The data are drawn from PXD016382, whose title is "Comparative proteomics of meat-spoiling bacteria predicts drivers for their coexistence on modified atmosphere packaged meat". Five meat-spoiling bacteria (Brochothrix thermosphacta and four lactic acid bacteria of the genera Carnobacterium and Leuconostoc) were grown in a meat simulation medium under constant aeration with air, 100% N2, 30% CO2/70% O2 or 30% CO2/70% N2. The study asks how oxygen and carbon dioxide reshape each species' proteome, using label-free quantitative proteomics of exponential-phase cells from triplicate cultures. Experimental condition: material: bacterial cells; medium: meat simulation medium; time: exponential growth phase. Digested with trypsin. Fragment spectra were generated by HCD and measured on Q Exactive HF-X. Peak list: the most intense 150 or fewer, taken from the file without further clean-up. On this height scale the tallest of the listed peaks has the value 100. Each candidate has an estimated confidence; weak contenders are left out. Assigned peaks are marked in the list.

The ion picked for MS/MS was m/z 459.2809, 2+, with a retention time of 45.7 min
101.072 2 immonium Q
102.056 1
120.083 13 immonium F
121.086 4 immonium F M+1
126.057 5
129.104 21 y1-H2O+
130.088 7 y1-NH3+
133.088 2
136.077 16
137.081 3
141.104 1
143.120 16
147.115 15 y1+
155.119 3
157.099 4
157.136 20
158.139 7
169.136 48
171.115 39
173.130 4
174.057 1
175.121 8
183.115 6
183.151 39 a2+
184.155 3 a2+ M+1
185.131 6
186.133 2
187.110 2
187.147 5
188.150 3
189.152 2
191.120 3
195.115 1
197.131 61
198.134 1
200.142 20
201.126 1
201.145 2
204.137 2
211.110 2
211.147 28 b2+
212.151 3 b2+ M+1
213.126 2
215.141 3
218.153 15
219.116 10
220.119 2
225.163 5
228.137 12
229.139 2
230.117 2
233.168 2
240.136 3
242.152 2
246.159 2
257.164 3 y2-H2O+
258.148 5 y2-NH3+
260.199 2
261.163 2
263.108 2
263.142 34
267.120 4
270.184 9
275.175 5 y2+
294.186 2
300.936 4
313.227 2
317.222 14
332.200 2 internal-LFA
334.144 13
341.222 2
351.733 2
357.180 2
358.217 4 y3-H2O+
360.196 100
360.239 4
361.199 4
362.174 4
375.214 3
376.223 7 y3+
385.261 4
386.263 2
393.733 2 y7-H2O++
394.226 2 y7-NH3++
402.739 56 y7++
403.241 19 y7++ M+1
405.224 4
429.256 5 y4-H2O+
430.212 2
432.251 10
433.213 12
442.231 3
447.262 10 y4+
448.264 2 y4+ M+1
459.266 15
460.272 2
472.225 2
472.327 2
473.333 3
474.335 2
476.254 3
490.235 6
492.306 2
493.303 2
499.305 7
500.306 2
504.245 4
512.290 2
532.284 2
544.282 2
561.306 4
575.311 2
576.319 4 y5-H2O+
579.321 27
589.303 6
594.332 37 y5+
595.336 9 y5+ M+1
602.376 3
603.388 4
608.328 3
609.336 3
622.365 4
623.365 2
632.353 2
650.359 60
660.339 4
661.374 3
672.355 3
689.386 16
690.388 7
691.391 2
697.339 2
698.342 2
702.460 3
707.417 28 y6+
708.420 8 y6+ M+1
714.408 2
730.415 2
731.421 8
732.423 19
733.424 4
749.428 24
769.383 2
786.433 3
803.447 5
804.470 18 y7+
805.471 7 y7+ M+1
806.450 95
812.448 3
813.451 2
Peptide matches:
1) LPLFATQK | 0.99
Molecular formula: C44H72N10O11; Monoisotopic mass: 916.5382 Da; Intensity explained: 27%; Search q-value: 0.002; Observed mass: 916.547 Da; Residues whose order the peaks leave open: none